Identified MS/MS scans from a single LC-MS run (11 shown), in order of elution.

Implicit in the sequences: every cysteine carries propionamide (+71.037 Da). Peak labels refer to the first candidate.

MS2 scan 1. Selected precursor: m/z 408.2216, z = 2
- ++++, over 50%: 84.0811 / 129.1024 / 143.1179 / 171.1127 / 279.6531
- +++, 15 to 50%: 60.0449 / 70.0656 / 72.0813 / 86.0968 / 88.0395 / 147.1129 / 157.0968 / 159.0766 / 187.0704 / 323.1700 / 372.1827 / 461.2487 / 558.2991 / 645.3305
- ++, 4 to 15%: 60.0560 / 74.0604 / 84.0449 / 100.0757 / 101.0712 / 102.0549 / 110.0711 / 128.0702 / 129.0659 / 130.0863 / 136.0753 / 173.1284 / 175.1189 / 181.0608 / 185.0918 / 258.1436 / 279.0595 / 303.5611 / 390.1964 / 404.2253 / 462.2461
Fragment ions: 175.1189 = y1, 404.2253 = y4, 461.2487 = y5, 558.2991 = y6, 279.6531 = y6(2+), 645.3305 = y7, 323.1700 = y7(2+), 171.1127 = b2, 258.1436 = b3, 143.1179 = a2, 101.0712 = internal GA-CO, 129.0659 = internal GA, 157.0968 = internal SP-CO, 185.0918 = internal SP, 60.0449 = imm(S), 70.0656 = imm(P), 72.0813 = imm(V), 74.0604 = imm(T)
Shortlist:
  AVSPGGATR (confidence 0.99)
Protein's organism: Bos taurus | Residues whose order the peaks leave open: A1-V2, G6-T8

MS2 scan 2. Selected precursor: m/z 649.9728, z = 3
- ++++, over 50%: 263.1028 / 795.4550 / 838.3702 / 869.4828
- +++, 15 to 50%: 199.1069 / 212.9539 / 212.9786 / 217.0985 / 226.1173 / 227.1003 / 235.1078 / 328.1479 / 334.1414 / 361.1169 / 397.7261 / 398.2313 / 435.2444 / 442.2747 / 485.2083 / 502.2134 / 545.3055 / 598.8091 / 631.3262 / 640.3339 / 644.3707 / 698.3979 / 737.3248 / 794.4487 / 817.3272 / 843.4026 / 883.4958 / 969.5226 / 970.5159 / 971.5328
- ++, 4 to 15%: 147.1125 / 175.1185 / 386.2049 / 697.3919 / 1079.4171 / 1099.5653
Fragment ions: 147.1125 = y1, 545.3055 = y5, 644.3707 = y6, 869.4828 = y8, 435.2444 = y8(2+), 843.4026 = y15(2+), 263.1028 = b2, 334.1414 = b3, 1079.4171 = b9, 386.2049 = y3-NH3, 235.1078 = a2
Shortlist:
  FDAM[+15.9949]SM[+15.9949]HVQPQVAAQQK (confidence 0.90)
Protein's organism: Bos taurus | Residues whose order the peaks leave open: F1-D2, M4-Q9, P10-Q11, A13-Q16

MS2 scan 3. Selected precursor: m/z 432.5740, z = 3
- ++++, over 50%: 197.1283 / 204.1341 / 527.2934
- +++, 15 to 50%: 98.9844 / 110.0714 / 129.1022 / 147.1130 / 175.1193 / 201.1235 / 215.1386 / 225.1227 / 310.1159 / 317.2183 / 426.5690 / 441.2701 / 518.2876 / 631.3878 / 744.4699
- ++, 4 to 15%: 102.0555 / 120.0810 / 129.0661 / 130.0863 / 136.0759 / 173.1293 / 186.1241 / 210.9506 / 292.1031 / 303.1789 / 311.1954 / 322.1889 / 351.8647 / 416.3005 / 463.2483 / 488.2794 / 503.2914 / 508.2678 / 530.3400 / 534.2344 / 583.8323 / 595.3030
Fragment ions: 147.1130 = y1, 416.3005 = y3, 530.3400 = y4, 631.3878 = y5, 744.4699 = y6, 441.2701 = y7(2+), 527.2934 = y9(2+), 351.8647 = y9(3+), 583.8323 = y10(2+), 129.1022 = y1-H2O, 130.0863 = y1-NH3, 518.2876 = y9-H2O(2+), 225.1227 = b2-H2O, 534.2344 = b5-H2O, 102.0555 = a1, 215.1386 = a2, 426.5690 = parent-H2O(3+), 310.1159 = internal GDH, 110.0714 = imm(H)
Shortlist:
  ELGDHITNLRK (confidence 0.99)
Residues whose order the peaks leave open: G3-D4, L9-R10

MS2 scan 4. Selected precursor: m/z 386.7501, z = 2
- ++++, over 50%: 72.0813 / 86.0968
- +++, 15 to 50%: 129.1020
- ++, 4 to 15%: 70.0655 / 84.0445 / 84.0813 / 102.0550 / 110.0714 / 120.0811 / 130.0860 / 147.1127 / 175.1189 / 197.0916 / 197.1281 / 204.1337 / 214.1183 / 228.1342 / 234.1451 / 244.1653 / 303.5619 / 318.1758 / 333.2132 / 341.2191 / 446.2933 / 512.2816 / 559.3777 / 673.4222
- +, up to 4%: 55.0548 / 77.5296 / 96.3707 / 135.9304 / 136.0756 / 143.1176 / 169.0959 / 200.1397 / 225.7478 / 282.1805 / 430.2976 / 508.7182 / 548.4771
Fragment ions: 147.1127 = y1, 234.1451 = y2, 333.2132 = y3, 446.2933 = y4, 559.3777 = y5, 673.4222 = y6, 214.1183 = b2, 129.1020 = y1-H2O, 130.0860 = y1-NH3, 197.0916 = b2-NH3, 200.1397 = internal NL-CO, 228.1342 = internal NL, 341.2191 = internal NLL, 72.0813 = imm(V), 84.0813 = imm(K-NH3), 86.0968 = imm(L/I)
Shortlist:
  VNLLVSK (confidence 0.99)
Protein's organism: Bos taurus | Residues whose order the peaks leave open: none

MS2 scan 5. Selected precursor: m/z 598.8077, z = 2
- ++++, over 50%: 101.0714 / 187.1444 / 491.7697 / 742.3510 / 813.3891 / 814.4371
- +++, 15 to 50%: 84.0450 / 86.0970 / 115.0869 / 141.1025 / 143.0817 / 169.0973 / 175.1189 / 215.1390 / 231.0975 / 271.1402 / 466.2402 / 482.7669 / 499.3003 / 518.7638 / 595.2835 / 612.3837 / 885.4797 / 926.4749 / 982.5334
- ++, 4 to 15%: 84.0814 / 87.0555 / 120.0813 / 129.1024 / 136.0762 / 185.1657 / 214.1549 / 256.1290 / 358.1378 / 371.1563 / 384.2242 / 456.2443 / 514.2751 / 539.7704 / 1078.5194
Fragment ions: 175.1189 = y1, 466.2402 = y3, 595.2835 = y4, 742.3510 = y5, 813.3891 = y6, 926.4749 = y7, 143.0817 = b2, 271.1402 = b3, 384.2242 = b4, 518.7638 = y8-H2O(2+), 115.0869 = a2, 84.0450 = imm(E-H2O), 86.0970 = imm(L/I), 101.0714 = imm(Q), 120.0813 = imm(F), 136.0762 = imm(Y)
Shortlist:
  AAQLAFEYQR (confidence 0.99)
Protein's organism: Bos taurus | Residues whose order the peaks leave open: Y8-Q9
Likely also present: TIPASDLPQVR, charge 2, m/z 598.84; its peaks: 215.1390 = b2, 499.3003 = y4, 612.3837 = y5, 814.4371 = y7, 885.4797 = y8, 982.5334 = y9

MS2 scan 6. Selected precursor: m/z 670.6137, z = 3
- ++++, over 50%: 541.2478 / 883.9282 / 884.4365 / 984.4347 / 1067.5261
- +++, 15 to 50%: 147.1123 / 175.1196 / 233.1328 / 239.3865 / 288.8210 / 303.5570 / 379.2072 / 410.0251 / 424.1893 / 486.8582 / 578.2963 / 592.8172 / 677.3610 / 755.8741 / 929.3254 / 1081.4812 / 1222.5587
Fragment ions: 175.1196 = y1, 379.2072 = y3, 984.4347 = y8, 1081.4812 = y9, 541.2478 = y9(2+), 424.1893 = b3, 929.3254 = b7, 233.1328 = a2
Shortlist:
  M[+15.9949]LYDM[+15.9949]ENPPTDEYFGR (confidence 0.90)
Protein's organism: Bos taurus | Residues whose order the peaks leave open: M1-Y3, D4-N7, P9-Y13, F14-G15

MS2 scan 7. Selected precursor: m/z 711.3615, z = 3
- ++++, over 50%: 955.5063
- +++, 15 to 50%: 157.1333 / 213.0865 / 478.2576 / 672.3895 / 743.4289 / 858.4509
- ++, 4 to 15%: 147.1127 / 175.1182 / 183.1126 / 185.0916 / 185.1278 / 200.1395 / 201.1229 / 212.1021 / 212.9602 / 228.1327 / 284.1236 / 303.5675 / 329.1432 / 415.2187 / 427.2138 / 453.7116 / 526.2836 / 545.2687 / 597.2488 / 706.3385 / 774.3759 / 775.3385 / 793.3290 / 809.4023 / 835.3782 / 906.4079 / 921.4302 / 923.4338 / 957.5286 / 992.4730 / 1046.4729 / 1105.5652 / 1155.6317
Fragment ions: 147.1127 = y1, 672.3895 = y6, 743.4289 = y7, 858.4509 = y8, 955.5063 = y9, 478.2576 = y9(2+), 1155.6317 = y11, 185.1278 = b2, 415.2187 = b4, 706.3385 = b6, 835.3782 = b7, 906.4079 = b8, 526.2836 = y10-NH3(2+), 1046.4729 = b10-H2O, 157.1333 = a2, 183.1126 = internal SL-H2O, 185.0916 = internal PD-CO, 201.1229 = internal SL, 213.0865 = internal PD, 284.1236 = internal PDA, 329.1432 = internal QEA, 597.2488 = internal PDAPTD
Shortlist:
  AIETYQEAASLPDAPTDLVK (confidence 0.99)
Protein's organism: Bos taurus | Residues whose order the peaks leave open: A1-I2, E3-T4, Y5-Q6, S10-L11, P15-V19

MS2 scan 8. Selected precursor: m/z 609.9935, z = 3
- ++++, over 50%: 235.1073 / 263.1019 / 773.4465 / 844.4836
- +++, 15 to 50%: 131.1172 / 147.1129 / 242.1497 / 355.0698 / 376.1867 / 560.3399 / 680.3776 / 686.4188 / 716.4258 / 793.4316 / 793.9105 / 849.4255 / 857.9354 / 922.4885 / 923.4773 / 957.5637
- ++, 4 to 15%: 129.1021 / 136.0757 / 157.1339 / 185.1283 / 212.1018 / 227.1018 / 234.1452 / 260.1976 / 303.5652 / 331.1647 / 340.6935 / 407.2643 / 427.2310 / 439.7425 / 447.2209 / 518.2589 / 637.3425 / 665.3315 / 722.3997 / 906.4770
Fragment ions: 147.1129 = y1, 260.1976 = y2, 407.2643 = y3, 722.3997 = y6, 793.4316 = y7, 922.4885 = y8, 793.9105 = y14(2+), 857.9354 = y15(2+), 242.1497 = b2, 680.3776 = b6, 340.6935 = b6(2+), 906.4770 = b8, 518.2589 = b9(2+), 129.1021 = y1-H2O, 849.4255 = y15-NH3(2+), 376.1867 = internal DFL
Shortlist:
  IQARPNPEEALSDFLK (confidence 0.99)
Protein's organism: Bos taurus | Residues whose order the peaks leave open: A3-N6, P7-E8, L11-D13

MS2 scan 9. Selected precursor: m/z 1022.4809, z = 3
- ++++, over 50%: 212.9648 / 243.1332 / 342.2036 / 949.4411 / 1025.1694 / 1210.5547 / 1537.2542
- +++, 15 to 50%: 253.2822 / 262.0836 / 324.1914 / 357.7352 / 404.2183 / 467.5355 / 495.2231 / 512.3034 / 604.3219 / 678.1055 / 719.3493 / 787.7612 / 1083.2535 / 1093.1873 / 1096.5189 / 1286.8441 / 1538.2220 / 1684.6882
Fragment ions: 404.2183 = y3, 604.3219 = y5, 719.3493 = y6, 949.4411 = y8, 1096.5189 = y9, 1210.5547 = y10, 243.1332 = b2, 342.2036 = b3, 512.3034 = b5, 324.1914 = b3-H2O, 262.0836 = internal M[+15.9949]N, 495.2231 = internal VTFM[+15.9949]
Shortlist:
  ELVVAYGTTENSPVTFM[+15.9949]NFTEDTVEQK (confidence 0.90)
Protein's organism: Bos taurus | Residues whose order the peaks leave open: E1-L2, V4-A5, Y6-M17, T20-E21, T23-V24, E25-K27

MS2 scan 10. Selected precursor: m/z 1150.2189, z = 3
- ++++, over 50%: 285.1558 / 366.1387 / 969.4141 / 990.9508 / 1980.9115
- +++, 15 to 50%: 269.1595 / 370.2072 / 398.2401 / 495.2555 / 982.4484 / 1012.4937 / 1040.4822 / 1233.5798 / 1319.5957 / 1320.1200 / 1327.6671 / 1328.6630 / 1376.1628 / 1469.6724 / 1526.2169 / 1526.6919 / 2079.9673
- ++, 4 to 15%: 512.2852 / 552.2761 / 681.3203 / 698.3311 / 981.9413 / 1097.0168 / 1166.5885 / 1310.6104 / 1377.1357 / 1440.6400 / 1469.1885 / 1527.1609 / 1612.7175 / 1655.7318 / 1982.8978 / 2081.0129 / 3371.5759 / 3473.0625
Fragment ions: 269.1595 = y2, 370.2072 = y3, 969.4141 = y8, 1655.7318 = y14, 1980.9115 = y17, 990.9508 = y17(2+), 2079.9673 = y18, 1040.4822 = y18(2+), 1097.0168 = y19(2+), 1233.5798 = y21(2+), 1319.5957 = y23(2+), 1376.1628 = y24(2+), 1469.1885 = y26(2+), 1526.2169 = y27(2+), 285.1558 = b3, 398.2401 = b4, 512.2852 = b5, 981.9413 = y17-H2O(2+), 982.4484 = y17-NH3(2+), 1310.6104 = y23-H2O(2+), 495.2555 = b5-NH3, 552.2761 = b6-NH3, 681.3203 = b7-NH3
Shortlist:
  VANLNGELGDSWIVPLDNLTKDDPEEEDTHL (confidence 0.90)
Protein's organism: Bos taurus | Residues whose order the peaks leave open: V1-N3, G6-E7, G9-D10, S11-W12, P15-D17, N18-D23, P24-D28, H30-L31

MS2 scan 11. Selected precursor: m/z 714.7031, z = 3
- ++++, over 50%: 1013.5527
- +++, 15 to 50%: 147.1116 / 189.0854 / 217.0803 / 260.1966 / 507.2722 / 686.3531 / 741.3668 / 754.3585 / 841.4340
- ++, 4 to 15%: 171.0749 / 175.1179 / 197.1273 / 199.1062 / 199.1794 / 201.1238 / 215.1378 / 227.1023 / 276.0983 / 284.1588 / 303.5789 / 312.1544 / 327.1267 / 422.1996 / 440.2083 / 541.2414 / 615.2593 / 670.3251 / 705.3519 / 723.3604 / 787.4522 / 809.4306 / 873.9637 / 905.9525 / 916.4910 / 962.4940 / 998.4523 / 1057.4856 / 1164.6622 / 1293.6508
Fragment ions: 147.1116 = y1, 260.1966 = y2, 787.4522 = y7, 916.4910 = y8, 1013.5527 = y9, 507.2722 = y9(2+), 741.3668 = b7, 327.1267 = b3-H2O, 440.2083 = b4-H2O, 723.3604 = b7-H2O, 998.4523 = b10-H2O, 199.1062 = internal PE-CO, 201.1238 = internal SL, 227.1023 = internal PE, 276.0983 = internal MGS, 284.1588 = internal PSV
Shortlist:
  EQSLPSVMGSIPEGILEDIK (confidence 0.90)
Protein's organism: Bos taurus | Residues whose order the peaks leave open: E1-V7, M8-I11, G14-D18

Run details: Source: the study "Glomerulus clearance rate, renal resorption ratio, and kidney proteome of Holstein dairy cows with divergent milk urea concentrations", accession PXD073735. The biological material was derived from Bos taurus. Kidney cortex and medulla powder was lysed, separated by SDS-PAGE, and each lane cut into 10 slices for in-gel trypsin digestion. Peptides were run on EASY-nLC 1200 C18 nanoLC with a Q Exactive HF Orbitrap; slice data merged per animal. Sample details: strain: German Holstein; material: kidney cortex and medulla; medium: total mixed ration, 15% crude protein. Digested with trypsin. Data were collected on Q Exactive HF.